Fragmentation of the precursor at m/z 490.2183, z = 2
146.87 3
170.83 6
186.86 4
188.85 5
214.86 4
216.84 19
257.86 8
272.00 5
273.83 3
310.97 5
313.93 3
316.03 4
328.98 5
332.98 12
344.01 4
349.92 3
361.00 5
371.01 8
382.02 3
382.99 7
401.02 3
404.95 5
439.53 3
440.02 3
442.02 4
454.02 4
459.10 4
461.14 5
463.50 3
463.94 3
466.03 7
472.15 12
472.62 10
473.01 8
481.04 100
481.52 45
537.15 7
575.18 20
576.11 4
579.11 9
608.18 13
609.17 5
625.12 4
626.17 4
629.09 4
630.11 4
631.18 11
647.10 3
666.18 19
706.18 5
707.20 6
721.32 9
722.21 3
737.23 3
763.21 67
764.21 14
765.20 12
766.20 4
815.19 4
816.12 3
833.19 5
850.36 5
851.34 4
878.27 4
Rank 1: SEGMNQWK
Probability correct: 0.99
Modified residues: none
Explained intensity: 48%
Bond coverage: 6 of 7
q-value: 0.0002
Protein: NADP-dependent malic enzyme (EV131_104113, A0AAJ3AAA4)
Peak labels:
146.87 3 y1
170.83 6 n/a
186.86 4 n/a
188.85 5 a2
214.86 4 n/a
216.84 19 b2
257.86 8 n/a
272.00 5 n/a
273.83 3 b3
310.97 5 n/a
313.93 3 n/a
316.03 4 y2-NH3
328.98 5 n/a
332.98 12 y2
344.01 4 n/a
349.92 3 n/a
361.00 5 n/a
371.01 8 n/a
382.02 3 n/a
382.99 7 n/a
401.02 3 n/a
404.95 5 b4
439.53 3 n/a
440.02 3 n/a
442.02 4 n/a
454.02 4 n/a
459.10 4 n/a
461.14 5 y3
463.50 3 n/a
463.94 3 n/a
466.03 7 n/a
472.15 12 n/a
472.62 10 n/a
473.01 8 n/a
481.04 100 precursor-H2O^2
481.52 45 n/a
537.15 7 n/a
575.18 20 y4
576.11 4 y4 isotope
579.11 9 n/a
608.18 13 n/a
609.17 5 n/a
625.12 4 n/a
626.17 4 n/a
629.09 4 b6-H2O
630.11 4 b6-NH3
631.18 11 n/a
647.10 3 b6
666.18 19 n/a
706.18 5 y5
707.20 6 n/a
721.32 9 n/a
722.21 3 n/a
737.23 3 n/a
763.21 67 y6
764.21 14 y6 isotope
765.20 12 n/a
766.20 4 n/a
815.19 4 b7-H2O
816.12 3 n/a
833.19 5 b7
850.36 5 n/a
851.34 4 n/a
878.27 4 n/a

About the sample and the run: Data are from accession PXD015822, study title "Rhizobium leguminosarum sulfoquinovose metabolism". The sample comes from Rhizobium cf. leguminosarum. Experimental condition: material: whole cell lysate; treatment: sulfoquinovose. The proteins were cleaved with trypsin. Note that the data were acquired on LTQ Orbitrap Elite with CID fragmentation. Expect fragment mass errors of up to 0.5 m/z.